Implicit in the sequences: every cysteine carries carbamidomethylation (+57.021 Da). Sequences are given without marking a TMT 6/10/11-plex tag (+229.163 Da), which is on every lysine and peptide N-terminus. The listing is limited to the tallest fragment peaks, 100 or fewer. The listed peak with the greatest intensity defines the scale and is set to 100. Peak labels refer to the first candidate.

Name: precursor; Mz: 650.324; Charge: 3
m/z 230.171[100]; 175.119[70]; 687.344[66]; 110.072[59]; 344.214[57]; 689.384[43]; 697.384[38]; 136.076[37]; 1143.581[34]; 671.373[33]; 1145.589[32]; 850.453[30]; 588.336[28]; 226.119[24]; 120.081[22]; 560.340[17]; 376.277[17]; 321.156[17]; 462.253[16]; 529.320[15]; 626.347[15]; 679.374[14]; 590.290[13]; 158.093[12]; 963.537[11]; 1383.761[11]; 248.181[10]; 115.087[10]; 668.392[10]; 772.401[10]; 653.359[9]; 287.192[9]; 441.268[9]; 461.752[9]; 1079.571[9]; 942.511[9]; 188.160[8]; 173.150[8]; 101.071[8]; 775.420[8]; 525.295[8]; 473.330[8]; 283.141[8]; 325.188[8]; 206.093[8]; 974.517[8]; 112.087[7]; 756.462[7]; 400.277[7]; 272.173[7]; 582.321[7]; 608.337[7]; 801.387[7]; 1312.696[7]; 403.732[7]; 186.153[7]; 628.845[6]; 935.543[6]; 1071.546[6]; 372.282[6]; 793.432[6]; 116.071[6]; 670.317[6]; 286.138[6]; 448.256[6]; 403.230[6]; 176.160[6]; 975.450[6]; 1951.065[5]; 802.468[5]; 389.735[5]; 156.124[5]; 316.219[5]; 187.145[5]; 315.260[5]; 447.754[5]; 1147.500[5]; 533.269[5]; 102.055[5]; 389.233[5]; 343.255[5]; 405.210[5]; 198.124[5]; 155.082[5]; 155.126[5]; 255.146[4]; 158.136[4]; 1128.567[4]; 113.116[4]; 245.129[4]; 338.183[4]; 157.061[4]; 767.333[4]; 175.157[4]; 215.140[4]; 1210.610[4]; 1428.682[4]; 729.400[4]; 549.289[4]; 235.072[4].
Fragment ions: 175.119 = y1 +R; 405.210 = y3 +TE; 533.269 = y4 +Q; 590.290 = y5 +G; 687.344 = y6 +P; 801.387 = y7 +N; 975.450 = y9 +SS; 1147.500 = y11 +GD; 344.214 = b1 +N; 441.268 = b2 +P; 588.336 = b3 +F; 689.384 = b4 +T; 802.468 = b5 +L; 974.517 = b7 +GD; 158.093 = y1-NH3; 670.317 = y6-NH3; 671.373 = b4-H2O; 316.219 = a1; 560.340 = a3; 283.141 = int. PGQ; 101.071 = immonium Q; 102.055 = immonium E; 112.087 = immonium R-NH3; 120.081 = immonium F; 230.171 = whole tag
Top candidate: NPFTLGDSSNPGQTER, probability 0.99
Theoretical neutral mass: 1947.9489 Da
Precursor neutral mass: 1947.950 Da
Order taken from the database: G6-D7, T14-E15

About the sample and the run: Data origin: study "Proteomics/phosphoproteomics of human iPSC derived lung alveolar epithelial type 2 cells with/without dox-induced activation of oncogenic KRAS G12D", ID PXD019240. Sample origin: Homo sapiens. Experimental condition: strain: iPSC line with NKX2-1 GFP and SFTPC tdTomato reporters; material: iPSC-derived alveolar epithelial type 2 cells; genotype: doxycycline-inducible KRAS G12D in AAVS1; extract: whole proteome; tmt mix: doxycycline vs vehicle. Digestion of the proteins employed trypsin. Instrument of acquisition: Q Exactive HF-X. Multiply charged fragments may be listed at their singly charged m/z, since the data were charge-deconvoluted.